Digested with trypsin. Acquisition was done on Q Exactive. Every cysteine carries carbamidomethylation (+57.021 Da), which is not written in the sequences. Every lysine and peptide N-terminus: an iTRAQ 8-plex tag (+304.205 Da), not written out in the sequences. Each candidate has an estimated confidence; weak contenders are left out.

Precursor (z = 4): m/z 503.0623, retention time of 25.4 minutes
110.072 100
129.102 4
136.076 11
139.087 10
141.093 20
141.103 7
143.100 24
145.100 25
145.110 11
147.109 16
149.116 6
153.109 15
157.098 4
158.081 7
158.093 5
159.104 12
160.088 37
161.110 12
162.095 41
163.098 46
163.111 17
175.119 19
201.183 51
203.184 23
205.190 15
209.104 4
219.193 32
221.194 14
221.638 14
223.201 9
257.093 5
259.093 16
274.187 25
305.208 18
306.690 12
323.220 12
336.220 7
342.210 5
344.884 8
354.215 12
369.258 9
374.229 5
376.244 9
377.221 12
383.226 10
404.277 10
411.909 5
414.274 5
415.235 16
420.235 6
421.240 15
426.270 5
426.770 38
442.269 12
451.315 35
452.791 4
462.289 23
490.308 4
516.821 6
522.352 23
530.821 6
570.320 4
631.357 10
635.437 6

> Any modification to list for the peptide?
No, none.

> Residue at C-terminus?
Lysine, symbol K.

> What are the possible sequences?
- KDAHSNLLAK, probability 99%

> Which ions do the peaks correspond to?
imm(H) 110.072 | b(2)^2+ 426.770 | y(1) 451.315 | b(3)^2+ 462.289 | y(2) 522.352 | whole tag 305.208 | b(6)^3+ 421.240 | b(4)^3+ 354.215 | b(5)^3+ 383.226 | b(6)^2+ 631.357 | b(1)^2+ 369.258 | b(4)^2+ 530.821 | y(3) 635.437

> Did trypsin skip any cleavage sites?
Yes; the enzyme missed 1, after K1.

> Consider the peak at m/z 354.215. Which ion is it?
The peak at m/z 354.215 is assigned to b(4)^3+, which represents the first 4 residues (KDAH), charge 3+.